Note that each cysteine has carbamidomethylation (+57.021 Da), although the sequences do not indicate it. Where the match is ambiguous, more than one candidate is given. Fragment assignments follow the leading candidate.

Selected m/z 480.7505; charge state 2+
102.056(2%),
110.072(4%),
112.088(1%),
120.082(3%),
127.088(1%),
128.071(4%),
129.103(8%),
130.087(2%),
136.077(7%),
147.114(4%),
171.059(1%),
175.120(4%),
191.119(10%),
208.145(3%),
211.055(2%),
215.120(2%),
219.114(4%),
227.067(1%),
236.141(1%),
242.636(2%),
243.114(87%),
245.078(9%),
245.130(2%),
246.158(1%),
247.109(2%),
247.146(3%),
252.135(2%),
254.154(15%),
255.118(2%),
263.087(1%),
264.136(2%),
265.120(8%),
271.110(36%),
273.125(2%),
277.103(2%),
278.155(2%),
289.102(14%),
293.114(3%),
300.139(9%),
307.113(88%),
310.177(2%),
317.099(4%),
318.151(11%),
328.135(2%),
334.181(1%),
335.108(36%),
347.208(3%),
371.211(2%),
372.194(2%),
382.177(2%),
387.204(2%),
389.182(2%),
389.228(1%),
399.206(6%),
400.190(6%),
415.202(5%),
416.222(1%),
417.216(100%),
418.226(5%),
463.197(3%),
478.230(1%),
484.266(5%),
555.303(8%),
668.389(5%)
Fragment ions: y1 at 175.12, y2 at 246.16, y3 at 347.21, y4 at 484.27, y4^2 at 242.64, y5 at 555.30, y5^2 at 278.16, y6 at 668.39, b2 at 293.11, a1 at 102.06, a2 at 265.12, H immonium at 110.07, R-NH3 immonium at 112.09, Y immonium at 136.08
Interpretation: EYLAHTAR
Chance of being right: 90%
Monoisotopic mass: 959.4825 Da; Error: +4.1 ppm; Matched intensity: 10%; Bonds covered: 6 of 7; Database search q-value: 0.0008; Taxon: Bombyx mori; Neutral mass: 959.486 Da

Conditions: The sample was sourced from Bombyx mori. Sample details: material: whole animal; time: egg, freshly laid (white); stage: egg. The digest was prepared with trypsin. Mass spectrometer: Orbitrap Exploris 480. Fragmentation method: HCD.